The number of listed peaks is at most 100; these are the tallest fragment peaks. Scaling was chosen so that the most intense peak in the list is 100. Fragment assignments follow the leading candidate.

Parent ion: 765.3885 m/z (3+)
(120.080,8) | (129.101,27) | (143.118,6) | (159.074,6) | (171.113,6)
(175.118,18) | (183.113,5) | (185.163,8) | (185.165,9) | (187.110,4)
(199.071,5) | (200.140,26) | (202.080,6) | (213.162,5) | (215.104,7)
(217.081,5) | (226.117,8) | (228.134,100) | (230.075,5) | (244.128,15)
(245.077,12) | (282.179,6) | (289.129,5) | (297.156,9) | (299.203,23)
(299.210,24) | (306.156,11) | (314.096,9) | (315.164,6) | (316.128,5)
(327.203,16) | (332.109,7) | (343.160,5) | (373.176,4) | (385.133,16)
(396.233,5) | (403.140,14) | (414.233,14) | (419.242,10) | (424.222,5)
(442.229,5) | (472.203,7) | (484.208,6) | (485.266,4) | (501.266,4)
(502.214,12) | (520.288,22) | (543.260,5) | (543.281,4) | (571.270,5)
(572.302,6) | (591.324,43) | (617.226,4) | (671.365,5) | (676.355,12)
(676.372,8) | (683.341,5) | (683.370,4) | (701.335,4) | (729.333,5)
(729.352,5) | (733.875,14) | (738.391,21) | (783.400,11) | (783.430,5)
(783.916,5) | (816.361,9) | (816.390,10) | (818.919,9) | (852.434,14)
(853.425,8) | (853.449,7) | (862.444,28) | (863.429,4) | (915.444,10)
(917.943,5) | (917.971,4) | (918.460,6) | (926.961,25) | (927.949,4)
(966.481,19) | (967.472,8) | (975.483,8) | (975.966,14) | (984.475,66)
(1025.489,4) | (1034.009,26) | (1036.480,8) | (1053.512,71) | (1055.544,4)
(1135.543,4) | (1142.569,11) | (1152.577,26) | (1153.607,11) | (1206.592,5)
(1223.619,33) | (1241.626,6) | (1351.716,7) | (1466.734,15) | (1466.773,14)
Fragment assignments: 175.118 y1+ +R, 306.156 y2+ +M, 419.242 y3+ +L, 520.288 y4+ +T, 591.324 y5+ +A, 738.391 y6+ +F, 852.434 y7+ +N, 966.481 y8+ +N, 1053.512 y9+ +S, 1152.577 y10+ +V, 1223.619 y11+ +A, 1351.716 y12+ +K, 676.355 y12++, 1466.734 y13+ +D, 733.875 y13++, 783.400 y14++ +V, 818.919 y15++ +A, 862.444 y16++ +S, 926.961 y17++ +E, 984.475 y18++ +D, 1034.009 y19++ +V, 228.134 b3+ +GGL, 327.203 b4+ +V, 442.229 b5+ +D, 571.270 b6+ +E, 729.333 b8+ +SA, 1142.569 b12+, 1241.626 b13+ +V, 289.129 y2-NH3+, 1036.480 y9-NH3+, 1135.543 y10-NH3+, 1206.592 y11-NH3+, 853.449 y16-H2O++, 917.971 y17-H2O++, 918.460 y17-NH3++, 975.483 y18-H2O++, 975.966 y18-NH3++, 1025.489 y19-NH3++, 424.222 b5-H2O+, 200.140 a3+, 299.210 a4+, 414.233 a5+, 543.281 a6+, 701.335 a8+, 143.118 int(GL-CO), 159.074 int(SA), 171.113 int(GL), 185.163 int(LV-CO), 187.110 int(VS), 199.071 int(ES-H2O), 202.080 int(SN), 213.162 int(LV), 215.104 int(VD), 217.081 int(ES), 244.128 int(DK), 245.077 int(DE), 314.096 int(DES-H2O), 315.164 int(DKA), 316.128 int(SNN), 332.109 int(DES), 373.176 int(SAVD), 403.140 int(DESA), 120.080 immonium F, 853.425 y7+ isotope, 967.472 y8+ isotope
Shortlist:
* GGLVDESAVDKAVSNNFATLMR (confidence 0.99)
Formula: C97H160N28O34S
Calculated mass: 2293.1372 Da
Error: +2.8 ppm
Explained intensity: 78%
Bonds covered: 19 of 21
Neutral mass: 2293.144 Da

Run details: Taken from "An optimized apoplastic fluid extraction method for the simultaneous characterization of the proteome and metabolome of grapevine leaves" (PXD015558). Sample: Vitis vinifera. The sample: material: leaf apoplastic fluid; extract: apoplastic proteins, methanol/ammonium acetate precipitated, in-gel trypsin digest. The proteins underwent trypsin digestion. Instrument = TripleTOF 6600.